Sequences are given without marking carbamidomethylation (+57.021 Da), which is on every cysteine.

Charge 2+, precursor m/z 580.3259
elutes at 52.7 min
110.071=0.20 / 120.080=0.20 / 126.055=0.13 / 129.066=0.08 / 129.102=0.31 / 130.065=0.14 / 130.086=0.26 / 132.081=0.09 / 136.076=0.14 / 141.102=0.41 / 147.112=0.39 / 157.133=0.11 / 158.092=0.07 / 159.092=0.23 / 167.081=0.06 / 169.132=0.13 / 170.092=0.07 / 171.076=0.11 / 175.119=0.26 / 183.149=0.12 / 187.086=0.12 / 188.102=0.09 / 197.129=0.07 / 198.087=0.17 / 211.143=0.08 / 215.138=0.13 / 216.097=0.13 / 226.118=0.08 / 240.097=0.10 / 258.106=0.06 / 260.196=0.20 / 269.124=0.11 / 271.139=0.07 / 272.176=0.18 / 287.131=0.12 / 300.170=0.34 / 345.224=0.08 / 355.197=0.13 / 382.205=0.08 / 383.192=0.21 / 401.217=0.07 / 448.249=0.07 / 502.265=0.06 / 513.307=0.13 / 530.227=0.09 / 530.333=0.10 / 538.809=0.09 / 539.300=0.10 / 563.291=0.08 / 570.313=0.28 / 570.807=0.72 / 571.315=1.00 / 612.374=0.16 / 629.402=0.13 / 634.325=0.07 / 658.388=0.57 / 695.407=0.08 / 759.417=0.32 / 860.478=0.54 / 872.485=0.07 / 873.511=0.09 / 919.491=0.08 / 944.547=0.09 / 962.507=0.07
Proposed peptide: QSALMVNGVLK (near certain)
PTMs: none; Formula: C50H90N14O15S; Error: -5.0 ppm; Share of listed intensity explained: 34%; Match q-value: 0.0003; From protein: SWI/SNF-related matrix-associated actin-dependent regulator of chromatin subfamily A member 4 (SMARCA4, P51532); Protein positions: 745-755; Organism: Homo sapiens; Precursor neutral mass: 1158.637 Da; Residues whose order the peaks leave open: Q1-S2, L4-M5, N7-V9
Peak labels:
- y(1), 147.112
- y(2), 260.196
- y(5), 530.333
- y(6), 629.402
- y(8), 873.511
- y(9), 944.547
- b(2), 216.097
- b(3), 287.131
- y(1)-H2O, 129.102
- y(1)-NH3, 130.086
- y(5)-NH3, 513.307
- y(6)-NH3, 612.374
- b(2)-H2O, 198.087
- b(3)-H2O, 269.124
- b(4)-H2O, 382.205
- b(4)-NH3, 383.192
- a(2), 188.102
- prec-H2O^2, 571.315
- internal-VNG, 271.139

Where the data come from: organism=Homo sapiens. Recorded for this sample: strain: Expi293F; material: purified recombinant PBAF complex bound to acetylated nucleosome; treatment: DSS cross-linking with ADP-BeF3. Protease: trypsin. Instrument: Q Exactive, HCD.